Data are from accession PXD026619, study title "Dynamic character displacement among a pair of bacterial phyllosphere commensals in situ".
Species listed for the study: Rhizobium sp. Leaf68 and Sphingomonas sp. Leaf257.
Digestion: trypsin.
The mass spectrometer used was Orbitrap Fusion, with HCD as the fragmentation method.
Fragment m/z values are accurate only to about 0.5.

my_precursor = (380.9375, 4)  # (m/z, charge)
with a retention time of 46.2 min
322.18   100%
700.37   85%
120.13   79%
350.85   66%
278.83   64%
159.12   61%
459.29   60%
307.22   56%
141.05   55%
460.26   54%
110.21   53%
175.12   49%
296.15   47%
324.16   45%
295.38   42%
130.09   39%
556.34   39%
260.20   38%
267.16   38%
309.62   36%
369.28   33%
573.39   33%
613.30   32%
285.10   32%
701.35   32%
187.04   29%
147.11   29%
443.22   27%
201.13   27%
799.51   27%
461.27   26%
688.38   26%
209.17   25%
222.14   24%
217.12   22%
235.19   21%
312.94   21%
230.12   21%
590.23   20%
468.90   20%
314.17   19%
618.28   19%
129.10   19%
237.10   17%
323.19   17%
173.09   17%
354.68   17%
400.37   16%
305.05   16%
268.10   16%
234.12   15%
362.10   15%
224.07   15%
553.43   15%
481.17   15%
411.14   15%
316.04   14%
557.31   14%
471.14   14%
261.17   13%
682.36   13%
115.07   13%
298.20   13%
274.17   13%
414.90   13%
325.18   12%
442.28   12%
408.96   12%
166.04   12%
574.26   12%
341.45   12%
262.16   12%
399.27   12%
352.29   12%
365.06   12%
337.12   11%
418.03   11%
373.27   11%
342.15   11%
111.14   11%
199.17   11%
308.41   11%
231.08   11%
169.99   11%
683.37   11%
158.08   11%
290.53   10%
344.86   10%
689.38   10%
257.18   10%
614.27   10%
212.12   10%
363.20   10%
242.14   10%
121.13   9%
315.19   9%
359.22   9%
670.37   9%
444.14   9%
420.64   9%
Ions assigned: 110.21 (Imm-H), 120.13 (Imm-F), 158.08 (y(1)-NH3), 159.12 (Imm-W), 175.12 (y(1)), 267.16 (y(7) 3+), 278.83 (y(4) 2+), 322.18 (y(2)), 350.85 (y(6) 2+), 399.27 (b(3)), 400.37 (y(7) 2+), 459.29 (y(3)), 468.90 (y(8) 2+), 556.34 (y(4)), 557.31 (y(4) isotope), 613.30 (y(5)), 614.27 (y(5) isotope), 700.37 (y(6)), 701.35 (y(6) isotope), 799.51 (y(7))
Rank 1: NFHWHVSGPHFR [99%]
Modified residues: none; Elemental formula: C72H93N23O15; Calculated monoisotopic mass: 1519.7221 Da; Error: -0.8 ppm; Intensity explained: 36%; Backbone bonds with an ion: 9 of 11; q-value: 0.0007; Stretches of unproven order: N1-H3